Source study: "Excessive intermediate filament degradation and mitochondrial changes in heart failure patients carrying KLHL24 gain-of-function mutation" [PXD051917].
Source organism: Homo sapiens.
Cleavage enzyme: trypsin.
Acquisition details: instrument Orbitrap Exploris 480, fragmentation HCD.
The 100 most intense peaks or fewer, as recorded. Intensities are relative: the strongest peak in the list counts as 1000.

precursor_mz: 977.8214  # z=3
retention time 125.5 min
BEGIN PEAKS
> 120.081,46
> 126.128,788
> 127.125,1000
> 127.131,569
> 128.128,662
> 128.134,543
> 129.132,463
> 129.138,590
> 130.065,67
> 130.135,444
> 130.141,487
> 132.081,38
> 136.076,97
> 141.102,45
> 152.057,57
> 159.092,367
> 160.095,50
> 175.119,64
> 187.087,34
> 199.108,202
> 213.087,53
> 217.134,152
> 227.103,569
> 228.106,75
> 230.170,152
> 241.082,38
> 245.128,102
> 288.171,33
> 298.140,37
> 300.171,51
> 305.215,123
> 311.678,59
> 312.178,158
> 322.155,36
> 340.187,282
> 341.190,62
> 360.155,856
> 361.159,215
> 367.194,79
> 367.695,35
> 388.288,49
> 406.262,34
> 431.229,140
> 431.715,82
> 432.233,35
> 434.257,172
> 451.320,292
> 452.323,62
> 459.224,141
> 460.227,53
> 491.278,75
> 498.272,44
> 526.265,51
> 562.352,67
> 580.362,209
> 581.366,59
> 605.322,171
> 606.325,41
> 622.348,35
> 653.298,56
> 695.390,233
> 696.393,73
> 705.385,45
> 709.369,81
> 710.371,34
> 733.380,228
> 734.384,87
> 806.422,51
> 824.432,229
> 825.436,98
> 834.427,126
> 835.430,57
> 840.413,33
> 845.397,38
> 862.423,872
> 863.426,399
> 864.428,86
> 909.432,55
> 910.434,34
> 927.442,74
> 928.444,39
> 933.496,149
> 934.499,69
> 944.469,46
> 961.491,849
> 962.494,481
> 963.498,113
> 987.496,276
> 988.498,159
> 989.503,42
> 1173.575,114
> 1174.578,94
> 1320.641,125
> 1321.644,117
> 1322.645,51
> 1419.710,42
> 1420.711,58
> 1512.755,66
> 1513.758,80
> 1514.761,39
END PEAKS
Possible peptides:
  [+304.2071]-EGNQEVPFDVPELWYEDEK[+304.2071]	99%
Modified residues: a TMTpro tag on the N-terminus and a TMTpro tag on K19; Mass error: -1.6 ppm; Explained intensity: 90%; Bond coverage: 14 of 18; Organism: Homo sapiens; Order not fixed by the main ion series: P7-D9, P11-L13
Fragment annotation: 451.320 = y1; 580.362 = y2; 695.390 = y3; 824.432 = y4; 987.496 = y5; 1173.575 = y6; 1512.755 = y9; 806.422 = y10++; 434.257 = b1; 491.278 = b2; 605.322 = b3; 733.380 = b4; 862.423 = b5; 961.491 = b6; 1320.641 = b9; 1419.710 = b10; 562.352 = y2-H2O; 845.397 = b5-NH3; 944.469 = b6-NH3; 406.262 = a1; 705.385 = a4; 834.427 = a5; 933.496 = a6; 199.108 = internal PE-CO; 217.134 = internal PF-CO; 227.103 = internal PE; 245.128 = internal PF; 300.171 = internal LW; 340.187 = internal PEL; 360.155 = internal PFD; 459.224 = internal VPFD; 526.265 = internal PELW; 120.081 = Imm-F; 136.076 = Imm-Y; 159.092 = Imm-W; 305.215 = whole tag; 126.128 = reporter; 127.125 = reporter; 127.131 = reporter; 128.128 = reporter; 128.134 = reporter; 129.132 = reporter; 129.138 = reporter; 130.135 = reporter; 130.141 = reporter; 160.095 = Imm-W iso1; 228.106 = internal PE iso1; 341.190 = internal PEL iso1; 361.159 = internal PFD iso1; 452.323 = y1 iso1; 460.227 = internal VPFD iso1; 581.366 = y2 iso1; 606.325 = b3 iso1; 696.393 = y3 iso1; 734.384 = b4 iso1; 825.436 = y4 iso1; 835.430 = a5 iso1; 863.426 = b5 iso1; 864.428 = b5 iso2; 934.499 = a6 iso1; 962.494 = b6 iso1; 963.498 = b6 iso2; 988.498 = y5 iso1; 989.503 = y5 iso2; 1174.578 = y6 iso1; 1321.644 = b9 iso1; 1322.645 = b9 iso2; 1420.711 = b10 iso1; 1513.758 = y9 iso1; 1514.761 = y9 iso2